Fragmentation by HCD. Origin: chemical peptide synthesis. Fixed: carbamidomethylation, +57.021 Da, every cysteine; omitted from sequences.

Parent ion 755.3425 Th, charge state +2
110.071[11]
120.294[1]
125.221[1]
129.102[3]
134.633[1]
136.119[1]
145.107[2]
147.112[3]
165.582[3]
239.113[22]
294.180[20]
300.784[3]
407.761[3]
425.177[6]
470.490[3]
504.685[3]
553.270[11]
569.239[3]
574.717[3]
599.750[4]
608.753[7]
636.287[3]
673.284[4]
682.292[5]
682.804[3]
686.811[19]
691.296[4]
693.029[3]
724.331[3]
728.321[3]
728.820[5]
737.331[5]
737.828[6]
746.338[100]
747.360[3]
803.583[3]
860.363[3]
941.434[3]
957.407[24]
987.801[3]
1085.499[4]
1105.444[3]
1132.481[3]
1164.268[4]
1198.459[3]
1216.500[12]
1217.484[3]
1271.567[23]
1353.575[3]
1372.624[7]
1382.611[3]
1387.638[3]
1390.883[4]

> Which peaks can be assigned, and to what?
110.071 → Imm-H
129.102 → y1-H2O
147.112 → y1
239.113 → b2
294.180 → y2
425.177 → b4
553.270 → b5
569.239 → y4
599.750 → b10-H2O²⁺
608.753 → b10²⁺
636.287 → y10²⁺
673.284 → b11-H2O²⁺
682.292 → b11²⁺
686.811 → y11²⁺
746.338 → prec-H2O²⁺
860.363 → y6
941.434 → b8
957.407 → y7
1085.499 → y8
1216.500 → b10
1271.567 → y10
1372.624 → y11

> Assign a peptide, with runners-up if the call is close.
HTGEKPYQCDFK
Match probability: 99%

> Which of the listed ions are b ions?
b2, b4, b5, b8, b10 and b11.

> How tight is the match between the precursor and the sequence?
We calculate m/z 755.3432, so the error is -0.9 ppm.

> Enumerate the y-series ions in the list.
y1, y2, y4, y6, y7, y8, y10 and y11.

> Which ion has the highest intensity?
Ion prec-H2O²⁺ is the peak at m/z 746.338: the whole peptide after loss of water.